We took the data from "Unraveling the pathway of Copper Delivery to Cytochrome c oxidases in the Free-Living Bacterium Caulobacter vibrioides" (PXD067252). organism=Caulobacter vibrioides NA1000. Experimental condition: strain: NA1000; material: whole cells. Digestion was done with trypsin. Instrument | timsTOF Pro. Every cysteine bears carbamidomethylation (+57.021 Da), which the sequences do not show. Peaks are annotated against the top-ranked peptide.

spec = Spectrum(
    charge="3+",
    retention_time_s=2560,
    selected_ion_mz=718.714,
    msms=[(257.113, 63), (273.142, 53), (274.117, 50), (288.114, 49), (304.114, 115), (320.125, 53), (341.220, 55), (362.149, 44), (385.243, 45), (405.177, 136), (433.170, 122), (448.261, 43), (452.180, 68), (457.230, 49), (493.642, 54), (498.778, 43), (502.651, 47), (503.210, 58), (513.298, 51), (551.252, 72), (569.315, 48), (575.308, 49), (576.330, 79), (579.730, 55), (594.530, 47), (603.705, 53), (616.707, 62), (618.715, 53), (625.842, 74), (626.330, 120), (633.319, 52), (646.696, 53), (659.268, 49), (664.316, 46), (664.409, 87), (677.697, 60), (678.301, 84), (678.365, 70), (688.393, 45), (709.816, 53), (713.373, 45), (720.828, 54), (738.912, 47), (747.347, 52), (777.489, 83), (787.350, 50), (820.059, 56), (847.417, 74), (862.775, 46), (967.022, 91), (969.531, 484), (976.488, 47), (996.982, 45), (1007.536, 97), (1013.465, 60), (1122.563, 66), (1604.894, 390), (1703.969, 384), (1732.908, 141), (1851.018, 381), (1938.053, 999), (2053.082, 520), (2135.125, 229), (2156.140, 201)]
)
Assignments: 664.409 -> y5, 777.489 -> y6, 1007.536 -> y8, 1122.563 -> y9, 625.842 -> y10++, 738.912 -> y12++, 1604.894 -> y13, 1703.969 -> y14, 1851.018 -> y15, 1938.053 -> y16, 969.531 -> y16++, 2053.082 -> y17, 304.114 -> b3, 678.301 -> b6, 433.170 -> b4-H2O, 341.220 -> int. VQI
Rank 1: TDSFVQILKDN[Deamidated]DLFELKK
Confidence in the match: strong, 95%
Modifications: deamidation on N11 | Formula: C98H156N22O32 | Calculated mass: 2153.1256 Da | Bond coverage: 11 of 17 | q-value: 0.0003 | Taxon: Caulobacter vibrioides | Residues whose order the peaks leave open: N11-D12, F14-K18